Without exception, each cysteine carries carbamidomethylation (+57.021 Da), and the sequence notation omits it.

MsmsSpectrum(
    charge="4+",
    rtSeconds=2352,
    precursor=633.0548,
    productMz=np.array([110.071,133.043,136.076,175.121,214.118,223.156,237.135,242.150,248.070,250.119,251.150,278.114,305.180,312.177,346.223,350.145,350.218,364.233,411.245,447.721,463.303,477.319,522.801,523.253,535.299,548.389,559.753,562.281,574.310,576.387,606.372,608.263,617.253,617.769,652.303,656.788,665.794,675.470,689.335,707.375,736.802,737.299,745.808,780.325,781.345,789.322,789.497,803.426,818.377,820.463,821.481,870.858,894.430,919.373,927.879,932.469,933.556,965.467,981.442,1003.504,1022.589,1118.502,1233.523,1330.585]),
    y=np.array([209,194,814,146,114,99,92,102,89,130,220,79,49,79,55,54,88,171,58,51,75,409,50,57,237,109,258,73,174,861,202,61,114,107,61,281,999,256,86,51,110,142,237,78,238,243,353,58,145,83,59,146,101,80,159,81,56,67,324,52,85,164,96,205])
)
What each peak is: 175.12 -> y1 | 312.18 -> y2 | 411.25 -> y3 | 574.31 -> y4 | 689.34 -> y5 | 818.38 -> y6 | 981.44 -> y7 | 1118.50 -> y8 | 559.75 -> y8^2 | 1233.52 -> y9 | 1330.59 -> y10 | 665.79 -> y10^2 | 745.81 -> y11^2 | 789.32 -> y12^2 | 870.86 -> y13^2 | 927.88 -> y14^2 | 251.15 -> b2 | 364.23 -> b3 | 477.32 -> b4 | 576.39 -> b5 | 789.50 -> b7 | 608.26 -> y9-H2O^2 | 656.79 -> y10-H2O^2 | 736.80 -> y11-H2O^2 | 737.30 -> y11-NH3^2 | 780.33 -> y12-H2O^2 | 919.37 -> y14-NH3^2 | 346.22 -> b3-H2O | 223.16 -> a2 | 548.39 -> a5 | 214.12 -> VN internal | 237.14 -> VH internal | 248.07 -> SC internal | 250.12 -> NY-CO internal | 278.11 -> NY internal | 350.15 -> PN[Deamidated]H internal | 110.07 -> imm. H | 133.04 -> imm. C(cam) | 136.08 -> imm. Y
Top hit: HLILVVNYSCPN[Deamidated]HYEDYVHR (99%)
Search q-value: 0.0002; Organism: Homo sapiens

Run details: The sample under study is from Homo sapiens. The study asks how the deubiquitinase JOSD2 promotes non-small cell lung cancer growth, and it identifies LKB1 as a substrate whose kinase activity JOSD2 suppresses. The digest was prepared with trypsin. MS2 spectra: HCD, acquired on Q Exactive Plus.